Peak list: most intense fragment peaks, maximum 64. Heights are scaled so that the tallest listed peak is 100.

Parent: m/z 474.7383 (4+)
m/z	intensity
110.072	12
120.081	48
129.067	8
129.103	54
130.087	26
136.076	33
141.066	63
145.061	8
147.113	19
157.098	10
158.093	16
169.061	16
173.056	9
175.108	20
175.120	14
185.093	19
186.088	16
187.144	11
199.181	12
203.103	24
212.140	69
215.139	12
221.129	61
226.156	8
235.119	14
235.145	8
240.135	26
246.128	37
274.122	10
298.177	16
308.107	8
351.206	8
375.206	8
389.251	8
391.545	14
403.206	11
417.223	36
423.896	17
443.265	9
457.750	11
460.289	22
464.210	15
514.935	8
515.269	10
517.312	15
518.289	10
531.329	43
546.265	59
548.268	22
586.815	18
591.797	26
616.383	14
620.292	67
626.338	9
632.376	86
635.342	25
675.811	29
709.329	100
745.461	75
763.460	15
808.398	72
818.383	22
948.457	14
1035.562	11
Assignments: 147.113 -> y1 +K; 351.206 -> y7²⁺; 464.210 -> b8²⁺; 129.103 -> y1-H2O; 130.087 -> y1-NH3; 110.072 -> Imm-H; 120.081 -> Imm-F
Call: [Carbamidomethyl]-TFC[Carbamidomethyl]IPHGGGGPGMGPIGVK
Posterior probability: 0.30
Competing matches: TFC[Carbamidomethyl]IPH[Carbamidomethyl]GGGGPGMGPIGVK [0.05]

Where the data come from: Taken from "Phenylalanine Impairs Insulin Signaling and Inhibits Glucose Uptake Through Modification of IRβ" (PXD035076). The sample is from Homo sapiens. FLAG-tagged insulin receptor expressed in HepG2 cells, anti-FLAG magnetic bead pulldown, on-bead trypsin digestion; data-dependent LC-MS/MS on Orbitrap Fusion Lumos with HCD, compared against synthetic standard peptides. The sample was digested using trypsin. Spectra were recorded on Orbitrap Fusion Lumos using HCD fragmentation.